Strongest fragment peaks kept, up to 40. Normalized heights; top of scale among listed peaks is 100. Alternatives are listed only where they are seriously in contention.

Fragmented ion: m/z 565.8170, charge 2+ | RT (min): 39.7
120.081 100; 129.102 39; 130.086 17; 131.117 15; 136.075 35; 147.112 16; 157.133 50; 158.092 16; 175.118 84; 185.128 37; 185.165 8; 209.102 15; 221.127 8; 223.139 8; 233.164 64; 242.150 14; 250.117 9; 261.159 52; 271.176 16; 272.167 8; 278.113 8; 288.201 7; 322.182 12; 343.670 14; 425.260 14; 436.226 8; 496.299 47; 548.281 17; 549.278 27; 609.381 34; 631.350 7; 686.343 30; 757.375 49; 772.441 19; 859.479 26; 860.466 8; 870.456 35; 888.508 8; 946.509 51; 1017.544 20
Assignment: LASSYIAHLR (prob. 99%)
PTMs: none | Formula: C51H83N15O14 | Theoretical neutral mass: 1129.6244 Da | Matched intensity: 45% | Cleavages seen: 9 of 9
Interpreted peaks: {"y1": 175.118, "y8": 946.509, "a2": 157.133, "y4": 496.299, "b2": 185.128, "imm Y": 136.075, "y5": 609.381, "y7": 859.479, "y9": 1017.544, "y6": 772.441, "y1-NH3": 158.092, "y2-NH3": 271.176, "AH internal": 209.102, "y3": 425.260, "y2": 288.201}

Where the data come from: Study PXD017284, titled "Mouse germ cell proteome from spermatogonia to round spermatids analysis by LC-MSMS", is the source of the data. Taxonomy: Mus musculus. Protease: trypsin. How were the spectra acquired? On Q Exactive HF, using HCD.